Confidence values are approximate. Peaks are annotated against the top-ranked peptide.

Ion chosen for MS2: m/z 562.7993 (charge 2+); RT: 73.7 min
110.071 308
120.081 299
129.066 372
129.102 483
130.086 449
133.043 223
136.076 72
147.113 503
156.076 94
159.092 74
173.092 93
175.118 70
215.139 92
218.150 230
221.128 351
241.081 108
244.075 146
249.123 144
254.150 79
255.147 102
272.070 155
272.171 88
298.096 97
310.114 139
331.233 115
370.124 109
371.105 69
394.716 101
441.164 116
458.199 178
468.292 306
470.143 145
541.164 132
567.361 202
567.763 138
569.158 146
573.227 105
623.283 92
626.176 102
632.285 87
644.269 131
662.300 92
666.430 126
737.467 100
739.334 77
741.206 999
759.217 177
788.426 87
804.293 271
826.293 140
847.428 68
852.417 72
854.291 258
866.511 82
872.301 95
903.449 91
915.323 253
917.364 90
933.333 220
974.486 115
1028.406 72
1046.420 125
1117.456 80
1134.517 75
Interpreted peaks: 468.292 = y4, 567.361 = y5, 666.430 = y6, 441.164 = b4-18, 370.124 = b3-18, 241.081 = b2-18, 255.147 = y2-17, 737.467 = y7, 272.171 = y2, 866.511 = y8, 175.118 = y1
Best candidate: EEEAVVPVPR (90%)
Modifications: none
Molecular formula: C49H81N13O17
Calculated monoisotopic mass: 1123.5873 Da
Precursor error: -2.9 ppm
Intensity explained: 13%
Backbone bonds with an ion: 7 of 9
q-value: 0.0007
Protein: Nuclear pore complex protein Nup214 (Nup214, Q80U93)
Position in protein: 1011-1020
Organism: Mus musculus
Observed mass: 1123.584 Da
Residues the ladder does not order: P7-V8
Probably co-isolated: EC(+57.02)C(+57.02)HGDLLEC(+57.02)ADDRADLAK [z=4] - 147.113 = y1, 218.150 = y2, 331.233 = y3, 759.217 = b6, 788.426 = y7, 872.301 = b7, 903.449 = y8, 974.486 = y9, 1134.517 = y10

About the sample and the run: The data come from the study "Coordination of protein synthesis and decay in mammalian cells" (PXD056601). Biological source: Mus musculus. Digestion of the proteins employed trypsin. Peptides were fragmented with HCD and the spectra were recorded on Orbitrap Exploris 480.